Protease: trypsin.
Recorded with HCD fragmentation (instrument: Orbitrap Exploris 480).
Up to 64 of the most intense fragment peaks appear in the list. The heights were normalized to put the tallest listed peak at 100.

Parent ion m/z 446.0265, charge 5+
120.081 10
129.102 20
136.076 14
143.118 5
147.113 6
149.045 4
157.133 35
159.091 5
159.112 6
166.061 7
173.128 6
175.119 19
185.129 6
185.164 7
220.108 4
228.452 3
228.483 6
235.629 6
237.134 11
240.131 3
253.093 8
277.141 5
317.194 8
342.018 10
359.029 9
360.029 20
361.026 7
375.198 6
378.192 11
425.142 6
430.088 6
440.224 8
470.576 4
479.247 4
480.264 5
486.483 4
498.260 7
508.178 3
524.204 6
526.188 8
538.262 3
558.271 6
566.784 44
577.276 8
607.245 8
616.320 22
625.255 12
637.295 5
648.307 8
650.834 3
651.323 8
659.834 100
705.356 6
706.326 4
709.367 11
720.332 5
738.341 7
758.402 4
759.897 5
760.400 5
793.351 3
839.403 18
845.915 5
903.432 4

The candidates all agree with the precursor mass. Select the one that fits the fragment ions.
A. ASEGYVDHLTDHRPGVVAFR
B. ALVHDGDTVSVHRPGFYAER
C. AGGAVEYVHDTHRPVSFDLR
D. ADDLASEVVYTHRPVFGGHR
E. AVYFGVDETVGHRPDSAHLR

The answer is B. Compare the matched b and y ions: 1 for A, 16 for B, 2 for C, 1 for D and 2 for E.

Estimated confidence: 99%
Peak identities:
mz,ion
120.081,imm(F)
136.076,imm(Y)
157.133,a2
175.119,y1
185.129,b2
237.134,int(VH)
253.093,int(HD)
375.198,y3
378.192,y9(3+)
425.142,int(HDGD)
440.224,y11(3+)
480.264,int(SVHR)
498.260,y8(2+)
538.262,y4
558.271,y9-NH3(2+)
566.784,y9(2+)
616.320,y10(2+)
648.307,y17(3+)
650.834,y11-H2O(2+)
651.323,y11-NH3(2+)
659.834,y11(2+)
709.367,y12(2+)
759.897,y13(2+)
760.400,y13(2+) isotope
839.403,y7
845.915,y15(2+)
903.432,y16(2+)